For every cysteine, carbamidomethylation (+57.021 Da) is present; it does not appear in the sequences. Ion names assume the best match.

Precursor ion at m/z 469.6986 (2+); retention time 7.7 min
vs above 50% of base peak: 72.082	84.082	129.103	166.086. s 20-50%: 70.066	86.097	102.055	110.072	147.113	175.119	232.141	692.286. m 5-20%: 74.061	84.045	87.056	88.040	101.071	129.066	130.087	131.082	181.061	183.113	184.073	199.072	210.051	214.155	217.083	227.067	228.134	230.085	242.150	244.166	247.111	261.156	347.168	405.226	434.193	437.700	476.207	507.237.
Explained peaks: 175.119 = y1 +R, 232.141 = y2 +G, 347.168 = y3 +N[Deamidated], 476.207 = y4 +E, 692.286 = y6 +TD, 247.111 = b2 +VM[Oxidation], 183.113 = b2-CH4SO, 437.700 = precursor-CH4SO++, 72.082 = imm. V, 74.061 = imm. T, 84.045 = imm. E-H2O, 88.040 = imm. D, 102.055 = imm. E
Best hit: VM[Oxidation]TDEN[Deamidated]GR, 0.99
Modified residues: oxidation on M2 and deamidation on N6
Error: +1.6 ppm
Order taken from the database: V1-M2, T3-D4

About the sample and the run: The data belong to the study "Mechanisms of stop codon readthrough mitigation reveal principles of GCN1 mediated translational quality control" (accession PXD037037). The study's record names Caenorhabditis elegans and Homo sapiens. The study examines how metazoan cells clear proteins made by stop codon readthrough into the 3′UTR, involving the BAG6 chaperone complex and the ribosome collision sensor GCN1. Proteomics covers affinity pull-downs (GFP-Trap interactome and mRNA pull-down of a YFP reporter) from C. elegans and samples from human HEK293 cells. Proteolysis: trypsin. Data were collected with HCD fragmentation on Q Exactive HF.